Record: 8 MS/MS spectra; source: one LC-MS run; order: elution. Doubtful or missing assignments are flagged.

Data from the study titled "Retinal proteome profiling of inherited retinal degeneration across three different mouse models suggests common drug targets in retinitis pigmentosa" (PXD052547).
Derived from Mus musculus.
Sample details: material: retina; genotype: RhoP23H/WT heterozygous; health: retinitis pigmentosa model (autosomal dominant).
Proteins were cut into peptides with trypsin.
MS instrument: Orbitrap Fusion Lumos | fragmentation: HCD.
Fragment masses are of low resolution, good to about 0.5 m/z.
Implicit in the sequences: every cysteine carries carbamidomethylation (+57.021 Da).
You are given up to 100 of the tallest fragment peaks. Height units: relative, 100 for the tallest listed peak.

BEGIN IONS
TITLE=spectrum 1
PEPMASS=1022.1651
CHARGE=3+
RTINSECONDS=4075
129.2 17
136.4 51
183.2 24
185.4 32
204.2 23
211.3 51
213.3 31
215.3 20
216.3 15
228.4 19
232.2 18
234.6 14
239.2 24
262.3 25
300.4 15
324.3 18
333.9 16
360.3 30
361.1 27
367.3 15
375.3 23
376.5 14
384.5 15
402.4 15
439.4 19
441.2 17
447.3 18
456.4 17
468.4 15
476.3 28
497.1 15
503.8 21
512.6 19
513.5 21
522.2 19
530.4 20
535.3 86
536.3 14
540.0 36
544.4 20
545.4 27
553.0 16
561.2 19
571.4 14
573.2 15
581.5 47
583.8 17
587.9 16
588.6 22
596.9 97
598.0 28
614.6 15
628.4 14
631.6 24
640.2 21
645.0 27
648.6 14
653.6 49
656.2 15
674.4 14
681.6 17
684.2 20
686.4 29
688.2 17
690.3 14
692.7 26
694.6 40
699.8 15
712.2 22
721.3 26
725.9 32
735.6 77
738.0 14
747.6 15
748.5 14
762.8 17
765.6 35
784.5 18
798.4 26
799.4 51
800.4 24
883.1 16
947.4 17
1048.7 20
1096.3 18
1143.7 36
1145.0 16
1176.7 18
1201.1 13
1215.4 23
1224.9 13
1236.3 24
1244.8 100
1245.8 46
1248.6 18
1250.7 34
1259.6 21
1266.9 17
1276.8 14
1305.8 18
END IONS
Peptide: THTLQLANTDPLYPDFSTTANNICIDK via the M+1 peak [good, 85%]
Formula: C133H207N35O46S; From protein: N-acetylgalactosamine kinase (Galk2, Q68FH4); Neutral mass: 3063.473 Da (M+1 peak)
Ions assigned: 136.4 (immonium Y), 211.3 (a2), 239.2 (b2), 262.3 (y2), 375.3 (y3), 535.3 (y4), 536.3 (y4 iso1), 581.5 (b5), 596.9 (b11++), 648.6 (y5), 653.6 (b12++), 692.7 (y12++), 694.6 (b6), 747.6 (b7-H2O), 765.6 (b7), 1048.7 (y9), 1305.8 (b12)

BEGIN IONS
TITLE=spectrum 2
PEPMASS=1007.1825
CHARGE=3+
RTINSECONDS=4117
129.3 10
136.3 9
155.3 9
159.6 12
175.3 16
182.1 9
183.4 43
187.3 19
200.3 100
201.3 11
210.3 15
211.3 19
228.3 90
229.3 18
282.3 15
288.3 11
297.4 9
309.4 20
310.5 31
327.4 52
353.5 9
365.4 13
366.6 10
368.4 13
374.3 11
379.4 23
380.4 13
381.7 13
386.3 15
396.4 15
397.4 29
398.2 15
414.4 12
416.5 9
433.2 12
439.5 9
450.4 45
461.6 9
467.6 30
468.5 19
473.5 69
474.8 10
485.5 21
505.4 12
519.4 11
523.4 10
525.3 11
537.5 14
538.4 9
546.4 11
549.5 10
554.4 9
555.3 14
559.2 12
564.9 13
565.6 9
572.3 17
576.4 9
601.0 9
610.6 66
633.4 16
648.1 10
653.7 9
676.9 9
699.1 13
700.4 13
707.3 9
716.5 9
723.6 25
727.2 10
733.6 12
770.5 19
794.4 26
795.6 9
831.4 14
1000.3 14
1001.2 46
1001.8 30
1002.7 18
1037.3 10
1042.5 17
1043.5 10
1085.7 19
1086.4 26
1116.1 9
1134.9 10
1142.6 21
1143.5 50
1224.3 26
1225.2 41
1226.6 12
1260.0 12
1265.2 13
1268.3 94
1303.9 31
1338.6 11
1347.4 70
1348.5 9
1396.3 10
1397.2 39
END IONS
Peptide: QVVSASYNSPIGLYSTSNIQDALHGQLR via the M+1 peak [tentative, 40%]; alternatively QVVSASYNSPIGLYSTSN[Deamidated]IQDALHGQLR [speculative, 25%]; alternatively QVVSASYNSPIGLYSTSNIQ[Deamidated]DALHGQLR [speculative, 15%]; alternatively QVVSASYN[Deamidated]SPIGLYSTSNIQDALHGQLR [speculative, 5%]
From protein: PDZ and LIM domain protein 3 (Pdlim3, O70209); Neutral mass: 3018.526 Da (M+1 peak)
Ions assigned for the leading candidate: 136.3 (immonium Y), 175.3 (y1), 200.3 (a2), 210.3 (b2-H2O), 211.3 (b2-NH3), 228.3 (b2), 288.3 (y2), 309.4 (b3-H2O), 327.4 (b3), 396.4 (b4-H2O), 397.4 (b4-NH3), 414.4 (b4), 416.5 (y3), 473.5 (y4), 485.5 (b5), 519.4 (y9++), 610.6 (y5), 723.6 (y6), 727.2 (y13++), 770.5 (y14++), 1001.2 (prec-H2O+++), 1042.5 (y19++), 1085.7 (y20++), 1224.3 (y22++)

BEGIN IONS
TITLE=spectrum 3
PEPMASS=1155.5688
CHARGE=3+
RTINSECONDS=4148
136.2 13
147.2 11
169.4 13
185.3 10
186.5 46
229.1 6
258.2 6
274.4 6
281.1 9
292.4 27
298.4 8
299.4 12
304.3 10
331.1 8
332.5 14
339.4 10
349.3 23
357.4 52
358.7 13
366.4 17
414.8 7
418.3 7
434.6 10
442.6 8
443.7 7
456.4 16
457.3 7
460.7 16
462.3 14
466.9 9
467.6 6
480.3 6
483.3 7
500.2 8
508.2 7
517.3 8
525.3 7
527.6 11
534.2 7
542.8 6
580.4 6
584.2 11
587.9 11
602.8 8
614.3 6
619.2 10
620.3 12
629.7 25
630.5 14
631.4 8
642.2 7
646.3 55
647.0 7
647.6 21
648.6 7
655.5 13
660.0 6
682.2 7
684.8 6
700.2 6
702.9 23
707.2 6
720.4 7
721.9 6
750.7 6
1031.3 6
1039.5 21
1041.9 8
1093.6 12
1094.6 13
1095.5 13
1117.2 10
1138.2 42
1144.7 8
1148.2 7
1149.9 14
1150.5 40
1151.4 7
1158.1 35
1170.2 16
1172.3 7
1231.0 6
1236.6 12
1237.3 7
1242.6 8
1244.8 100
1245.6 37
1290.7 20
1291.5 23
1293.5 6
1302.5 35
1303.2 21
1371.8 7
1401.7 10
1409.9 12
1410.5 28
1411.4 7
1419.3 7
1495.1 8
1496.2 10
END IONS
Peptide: GQYQGLSQDPNSLSNLDQDLPNN[Deamidated]MIHQVPIK [tentative, 40%]; alternatively GQYQGLSQDPNSLSNLDQDLPN[Deamidated]NMIHQVPIK [speculative, 30%]; alternatively GQYQGLSQDPNSLSNLDQDLPNNMIHQ[Deamidated]VPIK [speculative, 15%]
From protein: UDP-glucose:glycoprotein glucosyltransferase 1 (Uggt1, Q6P5E4); Neutral mass: 3463.685 Da
Ions assigned for the leading candidate: 136.2 (immonium Y), 147.2 (y1), 186.5 (b2), 349.3 (b3), 357.4 (y3), 456.4 (y4), 457.3 (y4 iso1), 483.3 (y8++), 517.3 (b5-NH3), 534.2 (b5), 646.3 (y11++), 647.6 (b6), 648.6 (b6 iso1), 702.9 (y12++), 1149.9 (prec-H2O+++), 1244.8 (y22++), 1302.5 (y23++), 1371.8 (b13-NH3), 1409.9 (y25++), 1495.1 (y27++)

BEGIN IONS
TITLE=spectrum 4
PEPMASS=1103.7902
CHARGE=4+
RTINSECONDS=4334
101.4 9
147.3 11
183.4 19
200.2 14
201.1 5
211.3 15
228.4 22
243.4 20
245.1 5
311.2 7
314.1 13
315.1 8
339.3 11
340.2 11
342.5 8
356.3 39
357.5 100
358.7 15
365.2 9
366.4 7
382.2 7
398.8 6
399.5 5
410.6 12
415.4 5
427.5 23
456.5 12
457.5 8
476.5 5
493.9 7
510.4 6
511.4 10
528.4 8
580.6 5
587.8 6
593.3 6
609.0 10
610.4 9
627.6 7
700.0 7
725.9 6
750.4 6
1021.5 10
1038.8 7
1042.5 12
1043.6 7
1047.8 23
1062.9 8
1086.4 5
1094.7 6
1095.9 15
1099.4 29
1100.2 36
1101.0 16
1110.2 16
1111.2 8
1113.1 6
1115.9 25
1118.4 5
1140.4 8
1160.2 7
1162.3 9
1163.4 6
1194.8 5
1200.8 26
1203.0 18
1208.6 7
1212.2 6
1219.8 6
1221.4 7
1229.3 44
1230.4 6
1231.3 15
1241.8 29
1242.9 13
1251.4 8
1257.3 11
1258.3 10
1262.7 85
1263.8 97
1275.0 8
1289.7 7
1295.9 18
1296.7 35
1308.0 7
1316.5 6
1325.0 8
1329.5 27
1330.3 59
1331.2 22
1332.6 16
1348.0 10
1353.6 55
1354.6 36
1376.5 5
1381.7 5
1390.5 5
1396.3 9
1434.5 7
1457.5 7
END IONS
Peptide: LNQATVTSNRPGLFYGQCSEICGSNHSFM[Oxidation]PIVLEMVPLK via the M+1 peak [speculative, 35%]; alternatively LNQATVTSN[Deamidated]RPGLFYGQCSEICGSNHSFM[Oxidation]PIVLEMVPLK [speculative, 20%]; alternatively LNQATVTSNRPGLFYGQCSEICGSN[Deamidated]HSFM[Oxidation]PIVLEMVPLK [speculative, 15%]
Neutral mass: 4411.132 Da (M+1 peak)
Ions assigned for the leading candidate: 147.3 (y1), 200.2 (a2), 211.3 (b2-NH3), 228.4 (b2), 243.4 (y2-NH3), 339.3 (b3-NH3 or y3-H2O), 356.3 (b3), 357.5 (y3), 415.4 (y7++), 427.5 (b4), 456.5 (y4), 511.4 (b5-NH3), 528.4 (b5), 627.6 (b6), 1094.7 (y19++), 1099.4 (prec-H2O++++), 1203.0 (y21++), 1262.7 (y33+++)

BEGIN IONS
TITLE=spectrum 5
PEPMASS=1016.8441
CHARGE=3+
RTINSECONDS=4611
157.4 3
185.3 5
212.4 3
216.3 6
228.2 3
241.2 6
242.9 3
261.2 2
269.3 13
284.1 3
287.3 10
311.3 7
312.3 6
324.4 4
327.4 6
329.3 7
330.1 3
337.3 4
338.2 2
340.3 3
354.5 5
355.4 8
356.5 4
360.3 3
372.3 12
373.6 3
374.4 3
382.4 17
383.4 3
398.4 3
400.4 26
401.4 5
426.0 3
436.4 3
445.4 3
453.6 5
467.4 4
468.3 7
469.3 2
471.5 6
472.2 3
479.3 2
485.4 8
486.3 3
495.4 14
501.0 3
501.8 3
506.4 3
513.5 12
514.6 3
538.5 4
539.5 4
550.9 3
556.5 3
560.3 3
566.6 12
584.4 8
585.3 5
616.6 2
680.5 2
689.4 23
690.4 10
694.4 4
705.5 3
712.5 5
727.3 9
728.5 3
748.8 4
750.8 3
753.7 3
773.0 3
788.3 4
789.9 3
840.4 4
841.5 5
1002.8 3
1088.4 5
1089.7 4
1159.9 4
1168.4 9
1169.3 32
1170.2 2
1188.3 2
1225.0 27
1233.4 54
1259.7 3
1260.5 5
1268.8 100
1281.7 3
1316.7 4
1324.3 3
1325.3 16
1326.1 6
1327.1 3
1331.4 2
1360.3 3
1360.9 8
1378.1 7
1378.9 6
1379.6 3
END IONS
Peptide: LGGTALAQCFSQLGEHPPDLDLPEN[Deamidated]LVR [speculative, 25%]; alternatively LGGTALAQCFSQ[Deamidated]LGEHPPDLDLPENLVR [speculative, 25%]
Neutral mass: 3047.510 Da
Ions assigned for the leading candidate: 228.2 (b3), 311.3 (b4-H2O), 329.3 (b4), 372.3 (a5), 382.4 (b5-H2O), 383.4 (b5-H2O iso1), 400.4 (b5), 401.4 (b5 iso1), 495.4 (b6-H2O), 513.5 (b6), 514.6 (b6 iso1), 566.6 (b7-H2O), 584.4 (b7), 712.5 (b8), 841.5 (y7), 1169.3 (y20++), 1233.4 (y21++), 1268.8 (y22++), 1281.7 (y11), 1325.3 (y23++)

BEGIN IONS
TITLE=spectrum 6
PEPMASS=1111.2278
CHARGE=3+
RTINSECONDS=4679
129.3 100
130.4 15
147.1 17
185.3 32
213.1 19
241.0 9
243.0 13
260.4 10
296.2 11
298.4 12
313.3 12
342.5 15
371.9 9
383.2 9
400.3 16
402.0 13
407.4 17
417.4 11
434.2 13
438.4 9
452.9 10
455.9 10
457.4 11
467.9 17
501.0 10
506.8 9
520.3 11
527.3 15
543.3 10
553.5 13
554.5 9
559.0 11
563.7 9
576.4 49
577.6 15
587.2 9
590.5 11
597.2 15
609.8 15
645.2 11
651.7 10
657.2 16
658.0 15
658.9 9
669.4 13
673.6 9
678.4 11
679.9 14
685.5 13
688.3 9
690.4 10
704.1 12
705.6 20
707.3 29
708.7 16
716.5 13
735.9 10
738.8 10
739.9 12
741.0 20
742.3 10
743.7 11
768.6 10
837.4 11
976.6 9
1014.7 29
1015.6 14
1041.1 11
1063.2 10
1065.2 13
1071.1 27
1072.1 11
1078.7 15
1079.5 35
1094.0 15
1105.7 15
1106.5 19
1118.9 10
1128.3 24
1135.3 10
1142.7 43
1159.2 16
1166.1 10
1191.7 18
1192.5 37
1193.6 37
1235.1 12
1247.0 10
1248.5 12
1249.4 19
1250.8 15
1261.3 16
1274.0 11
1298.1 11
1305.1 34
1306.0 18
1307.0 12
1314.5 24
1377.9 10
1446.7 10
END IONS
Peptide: IVKPN[Deamidated]GEKPDEFESGISQALLELEMNSDLK [good, 90%]
Formula: C145H235N35O52S; From protein: Small ribosomal subunit protein eS7 (Rps7, P62082); Neutral mass: 3330.662 Da
Ions assigned: 129.3 (y1-H2O), 147.1 (y1), 185.3 (a2), 213.1 (b2), 313.3 (a3), 438.4 (b4), 553.5 (b5), 576.4 (y5), 577.6 (y5 iso1), 678.4 (b12++), 707.3 (y6), 1014.7 (b19++), 1071.1 (b20++), 1078.7 (y9), 1079.5 (b10), 1191.7 (y10), 1192.5 (b22++)

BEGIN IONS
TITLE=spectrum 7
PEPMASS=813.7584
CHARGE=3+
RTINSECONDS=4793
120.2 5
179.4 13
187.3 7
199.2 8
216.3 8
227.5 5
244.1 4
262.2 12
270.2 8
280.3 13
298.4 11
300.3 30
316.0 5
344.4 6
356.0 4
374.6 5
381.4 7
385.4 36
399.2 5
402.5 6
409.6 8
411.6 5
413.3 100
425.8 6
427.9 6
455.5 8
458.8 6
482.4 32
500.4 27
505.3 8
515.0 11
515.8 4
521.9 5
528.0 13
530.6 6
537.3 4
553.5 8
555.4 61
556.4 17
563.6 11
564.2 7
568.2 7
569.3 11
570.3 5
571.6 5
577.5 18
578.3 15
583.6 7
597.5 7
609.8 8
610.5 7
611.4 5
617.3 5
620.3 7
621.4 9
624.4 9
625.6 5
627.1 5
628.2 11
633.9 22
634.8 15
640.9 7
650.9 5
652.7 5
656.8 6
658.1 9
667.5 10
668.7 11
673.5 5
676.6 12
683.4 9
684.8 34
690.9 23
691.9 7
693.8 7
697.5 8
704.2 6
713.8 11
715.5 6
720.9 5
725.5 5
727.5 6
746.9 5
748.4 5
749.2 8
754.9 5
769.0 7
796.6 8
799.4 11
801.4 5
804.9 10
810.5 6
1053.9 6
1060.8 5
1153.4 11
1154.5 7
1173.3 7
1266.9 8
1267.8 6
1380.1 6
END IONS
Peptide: FHGILDQGEGVLIIFDEPPVDK via the M+1 peak [good, 90%]
Formula: C113H172N26O34; From protein: 26S proteasome non-ATPase regulatory subunit 11 (Psmd11, Q8BG32); Neutral mass: 2438.253 Da (M+1 peak)
Ions assigned: 244.1 (y2-H2O), 262.2 (y2), 528.0 (b10++), 555.4 (y5), 556.4 (y5 iso1), 577.5 (b11++), 633.9 (b12++), 667.5 (y6-NH3), 683.4 (b6), 684.8 (y6 or y12-NH3++), 799.4 (y7), 1153.4 (b11), 1154.5 (b11 iso1), 1266.9 (b12)

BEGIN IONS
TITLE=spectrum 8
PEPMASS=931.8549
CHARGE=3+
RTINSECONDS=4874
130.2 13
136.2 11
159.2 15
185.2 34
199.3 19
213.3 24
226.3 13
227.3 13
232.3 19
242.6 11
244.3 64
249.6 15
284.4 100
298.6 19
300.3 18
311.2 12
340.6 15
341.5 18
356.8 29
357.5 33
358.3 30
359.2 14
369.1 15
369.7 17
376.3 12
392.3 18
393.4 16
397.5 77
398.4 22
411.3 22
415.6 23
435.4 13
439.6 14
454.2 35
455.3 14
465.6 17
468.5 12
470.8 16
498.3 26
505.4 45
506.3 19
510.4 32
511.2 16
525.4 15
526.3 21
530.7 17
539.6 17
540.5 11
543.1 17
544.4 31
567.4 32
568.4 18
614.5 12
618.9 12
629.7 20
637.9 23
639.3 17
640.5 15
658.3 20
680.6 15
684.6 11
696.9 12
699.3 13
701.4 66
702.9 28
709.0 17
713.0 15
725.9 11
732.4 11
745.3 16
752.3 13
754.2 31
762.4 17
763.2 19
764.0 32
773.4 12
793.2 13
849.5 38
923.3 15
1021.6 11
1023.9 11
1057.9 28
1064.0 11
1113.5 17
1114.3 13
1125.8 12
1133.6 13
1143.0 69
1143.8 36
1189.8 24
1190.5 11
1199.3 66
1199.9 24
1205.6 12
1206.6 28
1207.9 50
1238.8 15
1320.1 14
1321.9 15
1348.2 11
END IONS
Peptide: VIALIGIATAADGLVTQ[Deamidated]YHALPVETQK [tentative, 55%]; alternatively VIALIGIATAADGLVTQYHALPVETQK via the M+1 peak [speculative, 25%]
Neutral mass: 2792.543 Da
Ions assigned for the leading candidate: 130.2 (y1-NH3), 136.2 (immonium Y), 185.2 (a2), 213.3 (b2), 284.4 (b3), 376.3 (y3), 397.5 (b4), 398.4 (b4 iso1), 505.4 (y4), 506.3 (y4 iso1), 510.4 (b5), 567.4 (b6), 680.6 (b7), 701.4 (y6), 1057.9 (y20++), 1143.0 (y22++), 1199.3 (y23++), 1348.2 (y26++)